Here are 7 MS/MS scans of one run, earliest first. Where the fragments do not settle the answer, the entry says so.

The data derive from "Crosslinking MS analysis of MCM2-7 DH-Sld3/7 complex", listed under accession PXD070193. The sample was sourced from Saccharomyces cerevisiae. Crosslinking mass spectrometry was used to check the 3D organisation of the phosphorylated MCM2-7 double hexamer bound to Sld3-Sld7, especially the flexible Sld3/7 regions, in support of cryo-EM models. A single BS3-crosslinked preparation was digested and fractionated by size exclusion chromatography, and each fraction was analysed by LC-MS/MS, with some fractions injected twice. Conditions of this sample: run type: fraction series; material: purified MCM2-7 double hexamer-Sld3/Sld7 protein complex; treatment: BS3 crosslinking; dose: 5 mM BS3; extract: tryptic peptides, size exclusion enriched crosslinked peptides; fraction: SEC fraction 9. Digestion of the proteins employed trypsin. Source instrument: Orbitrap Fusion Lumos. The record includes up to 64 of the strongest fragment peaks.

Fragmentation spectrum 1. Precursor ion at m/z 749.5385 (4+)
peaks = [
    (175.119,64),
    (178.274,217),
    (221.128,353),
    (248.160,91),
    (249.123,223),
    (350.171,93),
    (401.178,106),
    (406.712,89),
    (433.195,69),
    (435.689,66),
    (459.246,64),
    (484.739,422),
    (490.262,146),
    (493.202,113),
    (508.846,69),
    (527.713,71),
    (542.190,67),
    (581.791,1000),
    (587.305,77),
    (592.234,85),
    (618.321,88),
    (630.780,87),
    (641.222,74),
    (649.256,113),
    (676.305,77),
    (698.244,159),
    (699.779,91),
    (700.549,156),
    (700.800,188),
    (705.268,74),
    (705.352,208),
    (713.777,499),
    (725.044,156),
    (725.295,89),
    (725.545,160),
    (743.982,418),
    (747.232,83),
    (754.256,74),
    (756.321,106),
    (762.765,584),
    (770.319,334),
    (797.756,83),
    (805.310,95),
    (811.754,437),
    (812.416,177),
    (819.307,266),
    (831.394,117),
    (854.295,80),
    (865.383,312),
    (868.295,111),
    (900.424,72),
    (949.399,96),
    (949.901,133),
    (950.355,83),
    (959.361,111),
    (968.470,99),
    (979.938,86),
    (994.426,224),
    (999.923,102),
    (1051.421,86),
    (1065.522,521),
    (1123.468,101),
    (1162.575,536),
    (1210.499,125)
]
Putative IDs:
1. RREEDDS(ph)DS(ph)ENELPPSS(ph)PQQHFR	80%
2. RREEDDS(ph)DS(ph)ENELPPS(ph)SPQQHFR	20%
Peaks accounted for, taking the likeliest candidate:
- 175.119: y1
- 401.178: b6^2+
- 406.712: y6^2+
- 435.689: b7-H3PO4^2+
- 459.246: y3
- 484.739: y8-H3PO4^2+
- 493.202: b8-H3PO4^2+
- 542.190: b8^2+
- 581.791: y10-H3PO4^2+
- 587.305: y4
- 630.780: y10^2+
- 641.222: b10-H3PO4^2+
- 698.244: b11-H3PO4^2+
- 725.044: p-H3PO4^4+
- 725.295: p-H3PO4^4+ isotope
- 725.545: p-H3PO4^4+ 2nd isotope
- 747.232: b11^2+
- 762.765: b12-H3PO4^2+
- 811.754: b12^2+
- 812.416: y6
- 819.307: b13-H3PO4^2+
- 868.295: b13^2+
- 968.470: y8-H3PO4
- 1065.522: y9-H3PO4
- 1162.575: y10-H3PO4

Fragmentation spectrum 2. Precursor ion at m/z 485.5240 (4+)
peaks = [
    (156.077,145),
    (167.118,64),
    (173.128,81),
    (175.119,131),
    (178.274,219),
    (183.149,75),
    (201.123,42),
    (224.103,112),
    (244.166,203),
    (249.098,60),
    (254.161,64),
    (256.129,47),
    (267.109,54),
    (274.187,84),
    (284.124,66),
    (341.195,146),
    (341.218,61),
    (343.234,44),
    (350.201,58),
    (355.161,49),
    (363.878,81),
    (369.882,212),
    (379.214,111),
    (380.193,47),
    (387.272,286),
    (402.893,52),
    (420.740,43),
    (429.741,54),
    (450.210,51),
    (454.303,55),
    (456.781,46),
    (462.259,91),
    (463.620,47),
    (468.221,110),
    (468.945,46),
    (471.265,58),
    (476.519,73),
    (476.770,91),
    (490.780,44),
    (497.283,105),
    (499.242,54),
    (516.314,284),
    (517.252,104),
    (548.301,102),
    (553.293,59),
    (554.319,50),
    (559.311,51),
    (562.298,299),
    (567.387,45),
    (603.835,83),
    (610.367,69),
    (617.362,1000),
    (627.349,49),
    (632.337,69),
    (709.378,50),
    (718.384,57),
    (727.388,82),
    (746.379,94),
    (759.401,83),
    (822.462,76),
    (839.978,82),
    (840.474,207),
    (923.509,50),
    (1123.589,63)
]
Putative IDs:
1. EHIHPIIT(-h2o)EAAKTELVR	50%
2. EHIHPIITE(-h2o)AAKTELVR	35%
Peaks accounted for, taking the likeliest candidate:
- 175.119: y1
- 249.098: b2-H2O
- 267.109: b2
- 274.187: y2
- 284.124: int. T(-h2o)EA
- 355.161: int. T(-h2o)EAA
- 380.193: b3
- 387.272: y3
- 420.740: b7^2+
- 462.259: b8^2+
- 499.242: b4-H2O
- 516.314: y4
- 517.252: b4
- 553.293: b10-H2O^2+
- 562.298: b10^2+
- 617.362: y5
- 709.378: b6-H2O
- 727.388: b6
- 822.462: b7-H2O
- 840.474: b7
- 923.509: b8
- 1123.589: b10

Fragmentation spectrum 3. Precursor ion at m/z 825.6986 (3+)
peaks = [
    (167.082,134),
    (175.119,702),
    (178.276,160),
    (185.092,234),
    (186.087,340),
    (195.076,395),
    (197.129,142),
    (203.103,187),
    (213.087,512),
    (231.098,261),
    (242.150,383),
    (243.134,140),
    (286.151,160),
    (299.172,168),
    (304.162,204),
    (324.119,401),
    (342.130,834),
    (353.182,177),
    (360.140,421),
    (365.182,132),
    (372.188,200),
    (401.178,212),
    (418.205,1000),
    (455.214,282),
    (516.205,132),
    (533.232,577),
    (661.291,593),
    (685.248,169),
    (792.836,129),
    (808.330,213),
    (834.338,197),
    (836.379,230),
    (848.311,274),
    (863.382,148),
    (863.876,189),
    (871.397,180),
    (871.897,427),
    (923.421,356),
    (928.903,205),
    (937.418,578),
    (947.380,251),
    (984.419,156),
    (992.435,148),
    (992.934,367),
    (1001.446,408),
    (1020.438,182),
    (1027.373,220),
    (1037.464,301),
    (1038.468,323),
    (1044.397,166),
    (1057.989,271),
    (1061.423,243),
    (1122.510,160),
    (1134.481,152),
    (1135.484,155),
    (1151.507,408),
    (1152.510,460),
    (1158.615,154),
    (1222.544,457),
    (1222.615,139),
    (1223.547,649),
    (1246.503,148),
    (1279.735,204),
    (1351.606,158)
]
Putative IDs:
1. ETELQMAANLQANNVYQDNER and an aluminium ion in place of three protons (+23.958 Da), position not fixed by the fragments	90%
Peaks accounted for:
- 175.119: y1
- 203.103: a2
- 213.087: b2-H2O
- 231.098: b2
- 286.151: y2-H2O
- 299.172: int. ANL
- 304.162: y2
- 342.130: b3-H2O
- 360.140: b3
- 401.178: y3-NH3
- 418.205: y3
- 455.214: b4-H2O
- 685.248: y5
- 792.836: y13-NH3^2+
- 848.311: y6
- 863.382: y15-H2O^2+
- 863.876: y15-NH3^2+
- 928.903: y16-H2O^2+
- 947.380: y7
- 992.934: y17-H2O^2+
- 1044.397: y8-NH3
- 1061.423: y8
- 1246.503: y10

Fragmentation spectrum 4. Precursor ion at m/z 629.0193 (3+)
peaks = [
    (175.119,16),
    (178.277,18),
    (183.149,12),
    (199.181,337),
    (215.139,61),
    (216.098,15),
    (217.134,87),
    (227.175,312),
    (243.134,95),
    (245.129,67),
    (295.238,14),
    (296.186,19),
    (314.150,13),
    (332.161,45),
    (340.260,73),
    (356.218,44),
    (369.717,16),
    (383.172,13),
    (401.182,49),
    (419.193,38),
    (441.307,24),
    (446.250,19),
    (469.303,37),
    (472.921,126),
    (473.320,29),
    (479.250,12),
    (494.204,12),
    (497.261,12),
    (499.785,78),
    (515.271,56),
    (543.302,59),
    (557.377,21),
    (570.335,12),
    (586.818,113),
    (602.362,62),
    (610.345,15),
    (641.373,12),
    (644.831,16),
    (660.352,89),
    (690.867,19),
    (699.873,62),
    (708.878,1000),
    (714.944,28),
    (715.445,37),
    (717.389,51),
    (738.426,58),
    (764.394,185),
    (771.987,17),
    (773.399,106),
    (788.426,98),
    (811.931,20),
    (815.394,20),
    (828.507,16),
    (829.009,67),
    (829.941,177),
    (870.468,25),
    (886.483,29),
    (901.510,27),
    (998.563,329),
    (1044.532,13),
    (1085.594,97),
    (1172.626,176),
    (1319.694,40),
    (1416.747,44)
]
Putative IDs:
1. LLLEPFSSPIADEK(ac)RK	90%
Bonds covered: 13 of 15
Peaks accounted for:
- 199.181: a2
- 215.139: int. LE-CO
- 217.134: int. PF-CO
- 227.175: b2
- 243.134: int. LE
- 245.129: int. PF
- 314.150: int. PFS-H2O
- 332.161: int. PFS
- 340.260: b3
- 356.218: int. LLE
- 419.193: int. PFSS
- 441.307: a4
- 469.303: b4
- 473.320: y3
- 499.785: y8^2+
- 543.302: y9^2+
- 586.818: y10^2+
- 602.362: y4
- 660.352: y11^2+
- 699.873: y12-H2O^2+
- 708.878: y12^2+
- 717.389: y5
- 764.394: y13-H2O^2+
- 773.399: y13^2+
- 788.426: y6
- 829.941: y14^2+
- 886.483: y15^2+
- 901.510: y7
- 998.563: y8
- 1085.594: y9
- 1172.626: y10
- 1319.694: y11
- 1416.747: y12

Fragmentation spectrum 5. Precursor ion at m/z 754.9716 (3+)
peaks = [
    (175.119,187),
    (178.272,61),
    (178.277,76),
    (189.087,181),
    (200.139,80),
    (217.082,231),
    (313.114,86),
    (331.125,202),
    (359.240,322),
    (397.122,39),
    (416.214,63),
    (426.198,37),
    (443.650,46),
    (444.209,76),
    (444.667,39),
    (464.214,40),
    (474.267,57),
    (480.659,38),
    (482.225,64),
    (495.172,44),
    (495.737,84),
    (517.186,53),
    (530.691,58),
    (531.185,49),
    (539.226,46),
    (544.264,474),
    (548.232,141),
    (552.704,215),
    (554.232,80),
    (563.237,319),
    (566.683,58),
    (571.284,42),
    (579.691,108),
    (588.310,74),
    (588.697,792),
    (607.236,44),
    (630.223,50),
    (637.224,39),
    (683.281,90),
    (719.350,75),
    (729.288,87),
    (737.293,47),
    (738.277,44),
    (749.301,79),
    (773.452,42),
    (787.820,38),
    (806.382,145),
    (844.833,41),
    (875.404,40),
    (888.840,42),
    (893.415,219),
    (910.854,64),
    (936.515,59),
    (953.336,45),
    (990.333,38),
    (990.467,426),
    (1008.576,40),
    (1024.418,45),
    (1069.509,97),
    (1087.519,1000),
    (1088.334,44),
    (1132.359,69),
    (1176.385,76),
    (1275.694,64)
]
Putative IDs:
1. SENLMDTTMDPPSSMNDALR + a calcium ion in place of two protons (+37.947 Da) (site open)	90%
Peaks accounted for:
- 175.119: y1
- 189.087: a2
- 217.082: b2
- 313.114: b3-H2O
- 331.125: b3
- 359.240: y3
- 416.214: a4
- 426.198: b4-H2O
- 444.209: b4
- 474.267: y4
- 495.737: y9^2+
- 544.264: y10^2+
- 571.284: y5-NH3
- 588.310: y5
- 719.350: y6
- 749.301: p-NH3^3+
- 806.382: y7
- 844.833: y15^2+
- 875.404: y8-H2O
- 893.415: y8
- 990.467: y9
- 1069.509: y10-H2O
- 1087.519: y10
- 1176.385: b10

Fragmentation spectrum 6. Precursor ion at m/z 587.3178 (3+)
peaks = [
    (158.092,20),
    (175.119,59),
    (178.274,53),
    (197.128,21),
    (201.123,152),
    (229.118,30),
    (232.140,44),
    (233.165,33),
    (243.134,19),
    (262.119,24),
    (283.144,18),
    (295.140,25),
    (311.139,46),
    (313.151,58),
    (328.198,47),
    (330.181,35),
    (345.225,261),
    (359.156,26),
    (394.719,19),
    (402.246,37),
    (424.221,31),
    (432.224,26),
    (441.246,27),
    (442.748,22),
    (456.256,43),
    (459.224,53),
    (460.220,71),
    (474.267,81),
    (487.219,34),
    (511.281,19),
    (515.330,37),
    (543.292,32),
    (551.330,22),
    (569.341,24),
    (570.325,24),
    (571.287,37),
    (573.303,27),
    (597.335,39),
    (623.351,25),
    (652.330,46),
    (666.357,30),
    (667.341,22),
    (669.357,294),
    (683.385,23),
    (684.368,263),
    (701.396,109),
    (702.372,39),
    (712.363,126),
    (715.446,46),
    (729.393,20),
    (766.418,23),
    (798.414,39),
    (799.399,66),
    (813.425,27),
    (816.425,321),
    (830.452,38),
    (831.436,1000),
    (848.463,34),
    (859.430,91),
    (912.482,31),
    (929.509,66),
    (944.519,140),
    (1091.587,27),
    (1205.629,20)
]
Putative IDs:
1. DIKPTNFLFN(-nh3)LELGR	70%
Peaks accounted for:
- 158.092: y1-NH3
- 175.119: y1
- 201.123: a2
- 229.118: b2
- 232.140: y2
- 243.134: int. LE
- 262.119: int. NF
- 295.140: int. PTN-H2O
- 313.151: int. PTN
- 328.198: y3-NH3
- 345.225: y3
- 441.246: int. KPTN
- 456.256: y4-H2O
- 460.220: int. PTNF
- 474.267: y4
- 487.219: int. FN(-nh3)LE
- 511.281: y13^3+
- 569.341: y5-H2O
- 570.325: y5-NH3
- 573.303: int. PTNFL
- 652.330: b6-NH3
- 666.357: y6-H2O
- 667.341: y6-NH3
- 669.357: b6
- 684.368: y6
- 702.372: y12^2+
- 766.418: y13^2+
- 798.414: b7-H2O
- 799.399: b7-NH3
- 813.425: y7-H2O
- 816.425: b7
- 831.436: y7
- 912.482: b8-NH3
- 929.509: b8
- 944.519: y8
- 1091.587: y9
- 1205.629: y10

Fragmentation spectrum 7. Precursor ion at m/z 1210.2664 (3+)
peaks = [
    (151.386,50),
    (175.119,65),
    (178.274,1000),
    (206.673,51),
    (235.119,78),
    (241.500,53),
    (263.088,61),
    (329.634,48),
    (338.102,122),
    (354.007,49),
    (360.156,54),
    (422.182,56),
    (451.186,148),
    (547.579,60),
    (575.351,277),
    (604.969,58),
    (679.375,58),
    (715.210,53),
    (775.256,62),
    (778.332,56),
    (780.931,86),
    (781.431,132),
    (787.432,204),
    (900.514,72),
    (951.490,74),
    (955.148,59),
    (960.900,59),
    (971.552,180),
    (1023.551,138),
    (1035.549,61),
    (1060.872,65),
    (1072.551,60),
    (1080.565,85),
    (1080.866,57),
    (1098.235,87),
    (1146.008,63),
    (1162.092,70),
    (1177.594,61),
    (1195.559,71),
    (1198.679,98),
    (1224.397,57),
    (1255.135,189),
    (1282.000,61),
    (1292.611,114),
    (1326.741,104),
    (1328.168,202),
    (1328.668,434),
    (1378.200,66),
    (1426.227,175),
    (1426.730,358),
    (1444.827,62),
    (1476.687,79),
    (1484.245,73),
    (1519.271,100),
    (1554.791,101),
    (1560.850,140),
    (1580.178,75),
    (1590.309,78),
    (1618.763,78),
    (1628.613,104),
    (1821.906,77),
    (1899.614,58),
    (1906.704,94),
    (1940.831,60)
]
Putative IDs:
1. C(triox)SVIAAANPVFGQYDVNRDPHQNIALPDSLLSR	40%
Peaks accounted for:
- 175.119: y1
- 338.102: b3
- 451.186: b4
- 575.351: y5
- 778.332: b8
- 780.931: y14^2+
- 781.431: y14^2+ isotope
- 787.432: y7
- 900.514: y8
- 971.552: y9
- 1080.565: y19^2+
- 1162.092: y20^2+
- 1198.679: y11
- 1326.741: y12
- 1328.168: y23^2+
- 1328.668: y23^2+ isotope
- 1426.227: y25^2+
- 1426.730: y25^2+ isotope
- 1560.850: y14
- 1618.763: b30-H2O^2+